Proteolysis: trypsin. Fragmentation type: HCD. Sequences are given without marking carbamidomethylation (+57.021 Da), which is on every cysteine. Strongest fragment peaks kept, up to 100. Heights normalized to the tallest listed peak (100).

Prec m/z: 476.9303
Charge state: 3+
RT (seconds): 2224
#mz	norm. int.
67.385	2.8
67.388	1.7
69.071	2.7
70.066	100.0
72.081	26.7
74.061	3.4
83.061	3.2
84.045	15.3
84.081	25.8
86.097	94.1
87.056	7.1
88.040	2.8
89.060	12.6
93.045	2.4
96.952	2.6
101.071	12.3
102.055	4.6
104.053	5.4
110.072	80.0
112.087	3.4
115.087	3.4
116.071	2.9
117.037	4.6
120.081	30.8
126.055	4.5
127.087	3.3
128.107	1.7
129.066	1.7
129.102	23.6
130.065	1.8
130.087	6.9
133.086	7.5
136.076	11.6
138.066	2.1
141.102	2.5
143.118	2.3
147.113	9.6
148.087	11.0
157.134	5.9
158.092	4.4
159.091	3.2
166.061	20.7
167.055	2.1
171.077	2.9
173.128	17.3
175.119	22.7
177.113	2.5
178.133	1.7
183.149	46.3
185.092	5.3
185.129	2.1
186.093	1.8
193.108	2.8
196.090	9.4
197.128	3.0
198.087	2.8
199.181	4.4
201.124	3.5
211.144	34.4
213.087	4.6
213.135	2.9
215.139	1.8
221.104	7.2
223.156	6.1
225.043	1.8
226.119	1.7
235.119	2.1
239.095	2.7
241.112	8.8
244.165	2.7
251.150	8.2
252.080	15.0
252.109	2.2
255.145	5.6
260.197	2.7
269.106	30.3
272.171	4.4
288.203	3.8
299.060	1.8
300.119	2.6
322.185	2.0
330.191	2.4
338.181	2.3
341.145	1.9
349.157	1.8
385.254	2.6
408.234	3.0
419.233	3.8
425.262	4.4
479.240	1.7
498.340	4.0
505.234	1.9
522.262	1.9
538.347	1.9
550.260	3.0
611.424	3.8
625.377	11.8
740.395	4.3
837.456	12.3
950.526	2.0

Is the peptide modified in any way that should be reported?
Modifications to report: none.

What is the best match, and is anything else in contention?
- MHPLLPDSLHLR (0.99)

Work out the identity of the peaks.
* 70.07 = immonium P
* 86.10 = immonium L/I
* 88.04 = immonium D
* 104.05 = immonium M
* 110.07 = immonium H
* 112.09 = immonium R-NH3
* 158.09 = y1-NH3
* 173.13 = int(SL-CO)
* 175.12 = y1
* 183.15 = int(PL-CO)
* 185.09 = int(PD-CO)
* 201.12 = int(SL)
* 211.14 = int(PL)
* 213.09 = int(PD)
* 213.14 = y3(2+)
* 223.16 = int(LH-CO)
* 235.12 = int(HP)
* 241.11 = a2
* 251.15 = int(LH)
* 269.11 = b2
* 288.20 = y2
* 300.12 = int(PDS)
* 338.18 = int(SLH)
* 408.23 = y3-NH3
* 419.23 = y7(2+)
* 425.26 = y3
* 479.24 = b4
* 538.35 = y4
* 550.26 = int(PDSLH)
* 625.38 = y5
* 740.40 = y6
* 837.46 = y7